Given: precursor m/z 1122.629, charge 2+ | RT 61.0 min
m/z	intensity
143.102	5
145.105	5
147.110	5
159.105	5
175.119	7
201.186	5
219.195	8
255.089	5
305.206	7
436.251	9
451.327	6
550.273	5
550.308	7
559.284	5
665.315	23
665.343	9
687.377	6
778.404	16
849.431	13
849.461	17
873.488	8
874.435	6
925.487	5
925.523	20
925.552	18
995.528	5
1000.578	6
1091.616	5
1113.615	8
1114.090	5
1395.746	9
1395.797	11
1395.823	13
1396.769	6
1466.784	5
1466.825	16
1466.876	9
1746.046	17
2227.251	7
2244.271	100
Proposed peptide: (itraq8)-MNDIAPNLASLIGEVVGAR
How sure: 0.90
Molecular formula: C90[13C]7H166N27[15N]O30S | Calculated monoisotopic mass: 2243.2251 Da | Intensity explained: 27% | Bonds covered: 7 of 18 | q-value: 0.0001 | Measured neutral mass: 2243.243 Da | Order not shown by the fragments: N2-D3, P6-A9, S10-I12, G13-A18
Matched peaks: y1 175.119; b1 436.251; b3 665.315; y7 687.377; b4 778.404; b5 849.431; y10 1000.578; prec-H2O++ 1113.615; prec-NH3++ 1114.090; y14 1395.797; y15 1466.825

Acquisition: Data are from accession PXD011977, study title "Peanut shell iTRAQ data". The sample material stems from Arachis hypogaea. The proteins were cleaved with trypsin. Instrument: TripleTOF 5600.